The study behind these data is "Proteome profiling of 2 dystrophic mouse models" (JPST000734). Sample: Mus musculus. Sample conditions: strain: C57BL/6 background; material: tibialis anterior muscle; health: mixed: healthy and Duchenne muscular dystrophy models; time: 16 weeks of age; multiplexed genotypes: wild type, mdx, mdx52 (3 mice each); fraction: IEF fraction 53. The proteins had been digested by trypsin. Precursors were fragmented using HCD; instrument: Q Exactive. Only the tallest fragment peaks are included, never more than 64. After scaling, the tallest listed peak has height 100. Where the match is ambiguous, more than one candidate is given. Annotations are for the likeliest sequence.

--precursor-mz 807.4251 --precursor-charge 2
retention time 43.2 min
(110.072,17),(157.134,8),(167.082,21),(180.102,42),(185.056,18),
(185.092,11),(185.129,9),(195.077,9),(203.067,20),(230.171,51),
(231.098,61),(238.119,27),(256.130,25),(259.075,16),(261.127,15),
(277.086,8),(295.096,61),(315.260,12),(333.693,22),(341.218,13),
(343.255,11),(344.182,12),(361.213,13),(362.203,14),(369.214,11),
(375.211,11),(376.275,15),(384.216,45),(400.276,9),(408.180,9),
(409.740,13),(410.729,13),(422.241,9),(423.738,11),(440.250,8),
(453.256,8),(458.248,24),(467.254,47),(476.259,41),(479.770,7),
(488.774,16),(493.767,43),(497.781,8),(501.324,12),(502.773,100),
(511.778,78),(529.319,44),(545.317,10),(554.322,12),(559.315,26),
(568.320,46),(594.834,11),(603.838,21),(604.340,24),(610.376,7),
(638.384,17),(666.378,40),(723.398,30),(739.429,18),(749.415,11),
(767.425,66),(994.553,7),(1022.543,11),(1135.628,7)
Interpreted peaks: 110.072 is imm(H), 157.134 is int(AL-CO), 167.082 is int(PS-H2O), 185.092 is int(PS), 185.129 is int(AL), 230.171 is tag ion, 231.098 is y2-CH4SO, 238.119 is int(PSA-H2O), 256.130 is int(PSA), 261.127 is int(IM(ox)), 277.086 is y2-H2O, 295.096 is y2, 315.260 is a1, 343.255 is b1, 344.182 is y3-CH4SO, 369.214 is int(PSAL), 400.276 is b2, 408.180 is y3, 423.738 is b6-H2O²⁺, 440.250 is int(PSALA), 467.254 is b7-H2O²⁺, 476.259 is b7²⁺, 501.324 is a3, 502.773 is b8-H2O²⁺, 511.778 is b8²⁺, 529.319 is b3, 559.315 is b9-H2O²⁺, 568.320 is b9²⁺, 594.834 is b10-H2O²⁺, 603.838 is b10²⁺, 604.340 is b10²⁺ iso1, 638.384 is a4, 666.378 is b4, 739.429 is a5, 749.415 is b5-H2O, 767.425 is b5, 994.553 is a8, 1022.543 is b8, 1135.628 is b9
Putative peptide: (tmt)-IGEHTPSALAIM(ox)E
Certainty: 99%
Alternatives: none close
Formula: C67[13C]4H117N16[15N]O23S; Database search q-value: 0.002; Specificity: one end was not made by the enzyme